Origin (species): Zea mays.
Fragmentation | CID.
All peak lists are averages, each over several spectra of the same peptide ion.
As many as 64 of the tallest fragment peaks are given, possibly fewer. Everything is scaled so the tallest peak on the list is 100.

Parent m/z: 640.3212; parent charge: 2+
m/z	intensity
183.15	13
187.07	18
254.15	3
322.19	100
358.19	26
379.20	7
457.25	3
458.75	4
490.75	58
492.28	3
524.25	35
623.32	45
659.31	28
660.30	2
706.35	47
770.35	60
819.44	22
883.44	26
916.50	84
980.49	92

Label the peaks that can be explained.
* 322.19 = y(2)
* 524.25 = y(4)
* 623.32 = y(5)
* 770.35 = y(6)
* 883.44 = y(7)
* 980.49 = y(8)
* 490.75 = y(8) 2+
* 187.07 = b(2)
* 706.35 = y(6)-CH4SO
* 819.44 = y(7)-CH4SO
* 916.50 = y(8)-CH4SO
* 458.75 = y(8)-CH4SO 2+
* 379.20 = b(4)-H2O
* 492.28 = b(5)-H2O
* 358.19 = internal PLM(ox)
* 457.25 = internal PLM(ox)V
* 659.31 = internal PLM(ox)VSD

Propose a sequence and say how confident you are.
EGLPLM(ox)VSDFR
Confidence: confident

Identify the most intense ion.
At m/z 322.19: y(2), corresponding to the last 2 residues (FR), charge 1+.

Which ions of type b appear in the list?
b2.